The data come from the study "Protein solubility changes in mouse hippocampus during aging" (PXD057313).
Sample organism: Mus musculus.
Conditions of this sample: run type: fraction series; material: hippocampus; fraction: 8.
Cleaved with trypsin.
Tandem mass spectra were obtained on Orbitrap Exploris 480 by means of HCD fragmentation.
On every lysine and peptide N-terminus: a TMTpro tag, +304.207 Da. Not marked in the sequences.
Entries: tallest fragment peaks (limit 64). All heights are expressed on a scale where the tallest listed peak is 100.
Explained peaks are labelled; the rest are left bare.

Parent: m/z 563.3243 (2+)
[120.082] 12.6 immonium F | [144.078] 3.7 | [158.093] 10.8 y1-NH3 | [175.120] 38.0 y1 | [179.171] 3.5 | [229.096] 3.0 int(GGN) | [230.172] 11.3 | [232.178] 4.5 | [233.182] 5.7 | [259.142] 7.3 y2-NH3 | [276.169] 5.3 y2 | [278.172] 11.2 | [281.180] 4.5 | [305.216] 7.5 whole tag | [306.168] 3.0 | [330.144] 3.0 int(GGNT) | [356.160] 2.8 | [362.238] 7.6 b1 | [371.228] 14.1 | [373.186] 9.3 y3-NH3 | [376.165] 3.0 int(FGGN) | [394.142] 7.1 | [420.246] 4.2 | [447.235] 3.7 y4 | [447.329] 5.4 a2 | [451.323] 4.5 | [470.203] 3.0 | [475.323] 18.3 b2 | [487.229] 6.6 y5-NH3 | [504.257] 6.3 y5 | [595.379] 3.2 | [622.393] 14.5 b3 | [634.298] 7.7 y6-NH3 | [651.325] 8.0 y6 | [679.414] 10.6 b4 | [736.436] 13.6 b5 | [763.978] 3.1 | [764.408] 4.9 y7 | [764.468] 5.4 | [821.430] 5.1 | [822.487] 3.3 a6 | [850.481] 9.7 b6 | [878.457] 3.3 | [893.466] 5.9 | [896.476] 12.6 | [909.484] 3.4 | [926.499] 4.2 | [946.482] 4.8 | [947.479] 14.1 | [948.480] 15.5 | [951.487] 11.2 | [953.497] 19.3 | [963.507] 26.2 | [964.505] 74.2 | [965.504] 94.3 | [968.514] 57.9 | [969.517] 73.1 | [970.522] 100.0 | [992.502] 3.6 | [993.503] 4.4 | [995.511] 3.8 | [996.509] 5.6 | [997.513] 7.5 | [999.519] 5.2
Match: GLFGGNTR, 0.99
Theoretical neutral mass: 1124.6263 Da
Share of listed intensity explained: 25%
Protein match: Beta-soluble NSF attachment protein (Napb, P28663)
Position in protein: 30-37
Species: Mus musculus
Measured neutral mass: 1124.634 Da